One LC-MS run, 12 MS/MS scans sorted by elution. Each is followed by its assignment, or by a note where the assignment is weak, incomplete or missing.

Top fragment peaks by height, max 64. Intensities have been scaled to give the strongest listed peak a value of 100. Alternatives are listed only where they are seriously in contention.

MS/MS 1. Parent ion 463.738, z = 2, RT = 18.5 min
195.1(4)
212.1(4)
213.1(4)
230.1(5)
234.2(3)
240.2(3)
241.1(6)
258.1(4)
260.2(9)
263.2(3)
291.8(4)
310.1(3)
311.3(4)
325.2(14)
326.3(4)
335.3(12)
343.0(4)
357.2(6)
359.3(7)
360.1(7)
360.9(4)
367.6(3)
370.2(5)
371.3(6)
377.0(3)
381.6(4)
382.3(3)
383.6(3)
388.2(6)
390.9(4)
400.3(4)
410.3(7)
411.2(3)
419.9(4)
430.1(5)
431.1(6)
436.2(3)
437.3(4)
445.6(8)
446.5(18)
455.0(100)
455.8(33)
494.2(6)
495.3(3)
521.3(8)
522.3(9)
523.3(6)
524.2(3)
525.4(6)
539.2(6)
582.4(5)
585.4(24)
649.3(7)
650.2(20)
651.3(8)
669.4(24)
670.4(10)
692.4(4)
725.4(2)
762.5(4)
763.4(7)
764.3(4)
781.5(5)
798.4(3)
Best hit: QESGHQLK
Reliability: 0.98
Next best: none
Ions assigned: 230.1 is a2, 240.2 is b2-H2O, 241.1 is b2-NH3, 258.1 is b2, 260.2 is y2, 335.3 is y6²⁺, 371.3 is y3-NH3, 388.2 is y3, 455.0 is prec-H2O²⁺, 521.3 is b5-H2O, 522.3 is b5-NH3, 525.4 is y4, 539.2 is b5, 582.4 is y5, 649.3 is b6-H2O, 650.2 is b6-NH3, 669.4 is y6, 670.4 is y6 13C, 762.5 is b7-H2O, 763.4 is b7-NH3, 764.3 is b7-NH3 13C, 798.4 is y7

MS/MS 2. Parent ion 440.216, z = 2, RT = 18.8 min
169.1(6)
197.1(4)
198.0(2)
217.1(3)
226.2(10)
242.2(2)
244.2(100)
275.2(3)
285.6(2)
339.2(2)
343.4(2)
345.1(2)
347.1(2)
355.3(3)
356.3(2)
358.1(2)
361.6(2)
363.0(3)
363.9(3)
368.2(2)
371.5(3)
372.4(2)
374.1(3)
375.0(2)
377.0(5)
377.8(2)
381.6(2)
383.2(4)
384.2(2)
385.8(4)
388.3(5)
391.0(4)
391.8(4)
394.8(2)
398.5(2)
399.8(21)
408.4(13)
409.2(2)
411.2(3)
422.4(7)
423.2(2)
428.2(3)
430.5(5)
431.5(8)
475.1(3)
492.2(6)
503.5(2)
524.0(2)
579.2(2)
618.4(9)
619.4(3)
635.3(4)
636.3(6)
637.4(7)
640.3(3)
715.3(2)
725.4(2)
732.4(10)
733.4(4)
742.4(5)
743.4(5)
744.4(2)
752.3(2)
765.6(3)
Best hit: M(+15.99)NDDLKK
Reliability: 0.95
Next best: none
Ions assigned: 244.2 is b2-H2O, 275.2 is y2, 388.3 is y3, 475.1 is b4-NH3, 492.2 is b4, 618.4 is y5, 619.4 is y5 13C, 732.4 is y6, 733.4 is b6

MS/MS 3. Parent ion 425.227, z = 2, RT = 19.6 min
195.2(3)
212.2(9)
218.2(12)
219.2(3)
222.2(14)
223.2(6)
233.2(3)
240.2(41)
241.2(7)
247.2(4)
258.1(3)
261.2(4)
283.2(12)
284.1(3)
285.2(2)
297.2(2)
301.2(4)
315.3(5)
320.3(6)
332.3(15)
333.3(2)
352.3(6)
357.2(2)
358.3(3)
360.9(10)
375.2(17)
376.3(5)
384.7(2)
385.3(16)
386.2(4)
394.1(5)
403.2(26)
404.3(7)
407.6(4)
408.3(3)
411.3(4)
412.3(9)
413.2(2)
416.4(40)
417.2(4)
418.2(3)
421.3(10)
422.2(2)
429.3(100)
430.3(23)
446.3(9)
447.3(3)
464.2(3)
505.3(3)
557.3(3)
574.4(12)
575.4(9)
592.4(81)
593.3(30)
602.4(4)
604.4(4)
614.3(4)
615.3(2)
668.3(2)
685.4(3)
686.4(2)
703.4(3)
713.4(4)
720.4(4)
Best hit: EKYPNAK
Reliability: 0.95
Next best: none
Ions assigned: 218.2 is y2, 240.2 is b2-H2O, 258.1 is b2, 332.3 is y3, 360.9 is y6²⁺, 403.2 is b3-H2O, 412.3 is y4-NH3, 413.2 is y4-NH3 13C, 416.4 is prec-H2O²⁺, 421.3 is b3, 422.2 is b3 13C, 429.3 is y4, 430.3 is y4 13C, 574.4 is y5-H2O, 592.4 is y5, 593.3 is y5 13C, 614.3 is b5-H2O, 685.4 is b6-H2O, 720.4 is y6

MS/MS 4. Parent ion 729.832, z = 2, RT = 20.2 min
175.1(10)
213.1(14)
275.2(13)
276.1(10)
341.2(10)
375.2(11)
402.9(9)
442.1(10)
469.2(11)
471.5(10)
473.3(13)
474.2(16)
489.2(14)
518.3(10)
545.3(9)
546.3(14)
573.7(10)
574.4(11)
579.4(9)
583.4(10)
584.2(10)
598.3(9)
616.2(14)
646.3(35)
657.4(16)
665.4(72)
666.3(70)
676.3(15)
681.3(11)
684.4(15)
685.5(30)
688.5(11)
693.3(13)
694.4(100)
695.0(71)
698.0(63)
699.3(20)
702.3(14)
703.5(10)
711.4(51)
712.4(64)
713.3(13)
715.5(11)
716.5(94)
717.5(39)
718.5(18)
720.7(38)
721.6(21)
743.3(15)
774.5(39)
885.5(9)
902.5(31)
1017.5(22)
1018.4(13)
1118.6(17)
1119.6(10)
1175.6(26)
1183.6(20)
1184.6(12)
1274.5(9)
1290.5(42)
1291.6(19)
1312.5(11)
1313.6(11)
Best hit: unidentified

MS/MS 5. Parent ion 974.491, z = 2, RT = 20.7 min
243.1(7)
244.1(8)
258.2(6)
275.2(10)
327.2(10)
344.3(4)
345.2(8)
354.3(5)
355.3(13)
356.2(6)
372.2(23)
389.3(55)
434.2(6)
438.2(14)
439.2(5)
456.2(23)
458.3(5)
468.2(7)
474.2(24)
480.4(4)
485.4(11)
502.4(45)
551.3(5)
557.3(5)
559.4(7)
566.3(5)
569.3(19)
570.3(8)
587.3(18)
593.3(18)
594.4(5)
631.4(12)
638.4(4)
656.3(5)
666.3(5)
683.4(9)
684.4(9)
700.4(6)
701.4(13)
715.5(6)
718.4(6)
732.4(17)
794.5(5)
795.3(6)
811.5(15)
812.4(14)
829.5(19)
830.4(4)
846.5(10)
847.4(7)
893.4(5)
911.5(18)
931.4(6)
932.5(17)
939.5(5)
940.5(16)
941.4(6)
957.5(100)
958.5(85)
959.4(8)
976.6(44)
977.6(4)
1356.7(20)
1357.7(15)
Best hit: no confident match

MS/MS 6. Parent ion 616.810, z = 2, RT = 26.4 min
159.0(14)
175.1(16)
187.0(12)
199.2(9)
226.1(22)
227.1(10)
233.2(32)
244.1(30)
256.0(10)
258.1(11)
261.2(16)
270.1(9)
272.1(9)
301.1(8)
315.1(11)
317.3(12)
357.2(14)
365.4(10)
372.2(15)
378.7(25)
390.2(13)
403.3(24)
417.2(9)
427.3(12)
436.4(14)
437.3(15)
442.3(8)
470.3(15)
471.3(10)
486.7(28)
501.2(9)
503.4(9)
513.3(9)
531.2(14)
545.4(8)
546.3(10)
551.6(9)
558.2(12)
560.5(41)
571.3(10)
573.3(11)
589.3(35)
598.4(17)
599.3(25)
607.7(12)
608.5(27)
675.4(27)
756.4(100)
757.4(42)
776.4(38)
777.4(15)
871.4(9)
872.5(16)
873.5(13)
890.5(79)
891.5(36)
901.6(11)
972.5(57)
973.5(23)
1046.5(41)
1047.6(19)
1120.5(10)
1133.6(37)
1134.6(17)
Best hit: VSGVNTEEIER
Reliability: 0.99
Next best: none
Ions assigned: 175.1 is y1, 187.0 is b2, 226.1 is b3-H2O, 244.1 is b3, 315.1 is a4, 417.2 is y3, 546.3 is y4, 558.2 is b6, 607.7 is prec-H2O²⁺, 675.4 is y5, 776.4 is y6, 777.4 is y6 13C, 872.5 is y7-H2O, 890.5 is y7, 891.5 is y7 13C, 972.5 is y8-NH3, 973.5 is y8-NH3 13C, 1046.5 is y9, 1047.6 is y9 13C, 1133.6 is y10, 1134.6 is y10 13C

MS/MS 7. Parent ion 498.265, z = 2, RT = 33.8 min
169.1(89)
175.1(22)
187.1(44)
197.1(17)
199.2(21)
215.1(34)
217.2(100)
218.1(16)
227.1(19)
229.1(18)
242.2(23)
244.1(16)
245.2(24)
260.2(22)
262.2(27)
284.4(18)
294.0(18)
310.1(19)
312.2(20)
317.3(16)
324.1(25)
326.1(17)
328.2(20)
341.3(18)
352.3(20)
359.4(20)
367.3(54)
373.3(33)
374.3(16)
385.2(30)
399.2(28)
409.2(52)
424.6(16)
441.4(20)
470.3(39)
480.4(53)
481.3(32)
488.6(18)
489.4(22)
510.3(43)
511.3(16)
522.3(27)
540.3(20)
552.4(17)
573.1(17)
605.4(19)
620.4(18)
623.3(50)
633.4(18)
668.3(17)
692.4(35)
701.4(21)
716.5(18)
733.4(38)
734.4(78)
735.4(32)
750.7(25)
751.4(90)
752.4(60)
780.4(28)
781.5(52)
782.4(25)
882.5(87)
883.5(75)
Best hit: LMQLTFDK
Reliability: 0.90
Next best: none
Ions assigned: 217.2 is a2, 227.1 is b2-H2O, 245.2 is b2, 262.2 is y2, 312.2 is y5²⁺, 373.3 is b3, 409.2 is y3, 489.4 is prec-H2O²⁺, 510.3 is y4, 511.3 is y4 13C, 623.3 is y5, 716.5 is b6-H2O, 734.4 is b6, 735.4 is b6 13C, 751.4 is y6, 882.5 is y7

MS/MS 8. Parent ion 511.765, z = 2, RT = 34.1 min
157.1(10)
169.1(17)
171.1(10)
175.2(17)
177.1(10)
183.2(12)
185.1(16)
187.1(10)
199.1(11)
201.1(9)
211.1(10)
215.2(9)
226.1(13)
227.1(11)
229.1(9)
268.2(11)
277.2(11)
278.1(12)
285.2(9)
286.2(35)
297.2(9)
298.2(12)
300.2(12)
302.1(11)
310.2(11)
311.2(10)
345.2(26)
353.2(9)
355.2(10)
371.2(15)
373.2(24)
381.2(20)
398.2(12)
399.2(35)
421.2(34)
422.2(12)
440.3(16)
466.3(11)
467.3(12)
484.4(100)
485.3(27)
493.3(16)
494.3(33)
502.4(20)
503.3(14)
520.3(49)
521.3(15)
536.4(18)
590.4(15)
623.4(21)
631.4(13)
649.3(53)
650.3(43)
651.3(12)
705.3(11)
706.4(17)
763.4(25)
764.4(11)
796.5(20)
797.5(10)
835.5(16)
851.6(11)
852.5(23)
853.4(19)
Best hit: not identified

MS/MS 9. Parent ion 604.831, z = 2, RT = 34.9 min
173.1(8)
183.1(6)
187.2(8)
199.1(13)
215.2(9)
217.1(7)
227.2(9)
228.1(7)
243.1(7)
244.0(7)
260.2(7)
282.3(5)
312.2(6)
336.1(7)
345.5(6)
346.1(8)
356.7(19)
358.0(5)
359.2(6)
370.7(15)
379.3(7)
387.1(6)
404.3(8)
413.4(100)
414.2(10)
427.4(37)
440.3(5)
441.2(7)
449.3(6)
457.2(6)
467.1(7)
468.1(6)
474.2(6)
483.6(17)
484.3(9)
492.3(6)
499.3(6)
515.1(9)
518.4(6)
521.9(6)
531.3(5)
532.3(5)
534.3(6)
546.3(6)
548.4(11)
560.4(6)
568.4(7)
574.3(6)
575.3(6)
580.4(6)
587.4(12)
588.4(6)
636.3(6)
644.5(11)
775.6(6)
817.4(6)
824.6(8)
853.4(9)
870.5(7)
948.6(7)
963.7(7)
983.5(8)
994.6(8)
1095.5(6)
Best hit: no reliable match

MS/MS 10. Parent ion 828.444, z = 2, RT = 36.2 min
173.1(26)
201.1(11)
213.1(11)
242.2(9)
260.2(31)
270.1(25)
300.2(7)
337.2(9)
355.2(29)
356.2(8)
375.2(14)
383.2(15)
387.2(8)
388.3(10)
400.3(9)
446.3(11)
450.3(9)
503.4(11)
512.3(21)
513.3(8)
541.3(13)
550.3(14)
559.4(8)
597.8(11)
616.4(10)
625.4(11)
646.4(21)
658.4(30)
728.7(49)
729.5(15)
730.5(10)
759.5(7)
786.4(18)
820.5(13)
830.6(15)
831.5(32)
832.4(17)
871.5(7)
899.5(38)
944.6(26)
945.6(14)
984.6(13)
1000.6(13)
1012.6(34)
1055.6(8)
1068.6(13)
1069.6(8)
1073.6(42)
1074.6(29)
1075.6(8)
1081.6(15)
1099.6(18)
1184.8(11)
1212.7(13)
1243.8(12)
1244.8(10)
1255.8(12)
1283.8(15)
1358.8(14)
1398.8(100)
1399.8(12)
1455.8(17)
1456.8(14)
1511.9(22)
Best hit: TVPDGIEITNLDLQK
Reliability: 0.95
Next best: none
Ions assigned: 173.1 is a2, 201.1 is b2, 270.1 is a3, 388.3 is y3, 503.4 is y4, 616.4 is y5, 728.7 is y13²⁺, 831.5 is y7, 832.4 is y7 13C, 944.6 is y8, 945.6 is y8 13C, 1055.6 is y9-H2O, 1073.6 is y9, 1074.6 is y9 13C, 1243.8 is y11, 1244.8 is y11 13C, 1358.8 is y12, 1455.8 is y13, 1456.8 is y13 13C

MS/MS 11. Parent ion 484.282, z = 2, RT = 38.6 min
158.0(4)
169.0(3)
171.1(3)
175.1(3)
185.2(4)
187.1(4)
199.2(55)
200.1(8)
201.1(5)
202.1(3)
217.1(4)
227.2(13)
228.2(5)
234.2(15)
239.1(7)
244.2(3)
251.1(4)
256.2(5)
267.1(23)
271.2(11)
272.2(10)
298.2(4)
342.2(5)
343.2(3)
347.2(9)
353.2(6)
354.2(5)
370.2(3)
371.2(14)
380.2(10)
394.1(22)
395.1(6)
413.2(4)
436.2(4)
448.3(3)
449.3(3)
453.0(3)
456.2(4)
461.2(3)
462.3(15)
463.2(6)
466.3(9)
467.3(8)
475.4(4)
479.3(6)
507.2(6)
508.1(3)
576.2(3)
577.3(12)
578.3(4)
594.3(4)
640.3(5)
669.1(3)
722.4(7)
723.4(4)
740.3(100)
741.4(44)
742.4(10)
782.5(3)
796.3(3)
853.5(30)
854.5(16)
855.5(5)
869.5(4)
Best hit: unassigned

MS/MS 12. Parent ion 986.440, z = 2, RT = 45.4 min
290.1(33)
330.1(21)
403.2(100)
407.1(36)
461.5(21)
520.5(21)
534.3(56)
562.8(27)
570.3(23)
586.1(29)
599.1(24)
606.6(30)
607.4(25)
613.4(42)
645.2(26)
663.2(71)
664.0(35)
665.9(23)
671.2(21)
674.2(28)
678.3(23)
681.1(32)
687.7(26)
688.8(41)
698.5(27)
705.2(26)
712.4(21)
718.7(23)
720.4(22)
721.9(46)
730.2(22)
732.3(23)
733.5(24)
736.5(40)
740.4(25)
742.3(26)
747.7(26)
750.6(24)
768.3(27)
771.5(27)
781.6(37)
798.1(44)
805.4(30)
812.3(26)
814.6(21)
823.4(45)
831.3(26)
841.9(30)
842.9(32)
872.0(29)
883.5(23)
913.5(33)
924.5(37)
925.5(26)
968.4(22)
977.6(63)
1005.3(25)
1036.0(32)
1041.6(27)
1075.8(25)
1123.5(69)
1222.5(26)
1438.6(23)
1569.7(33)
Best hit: unassigned

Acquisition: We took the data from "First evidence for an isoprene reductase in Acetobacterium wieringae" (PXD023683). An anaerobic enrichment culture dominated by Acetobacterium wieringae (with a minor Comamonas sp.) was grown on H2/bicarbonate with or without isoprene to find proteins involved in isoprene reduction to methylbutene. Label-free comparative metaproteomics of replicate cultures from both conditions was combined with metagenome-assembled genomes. Experimental condition: organism: enrichment culture (Acetobacterium wieringae and Comamonas sp.); material: cells; medium: H2/bicarbonate minimal medium; treatment: no isoprene; time: 10 days. The enzyme used for digestion was trypsin. The measurements used Orbitrap Fusion Lumos as the mass spectrometer and HCD for fragmentation. The fragment scans are low resolution (about ±0.5 m/z).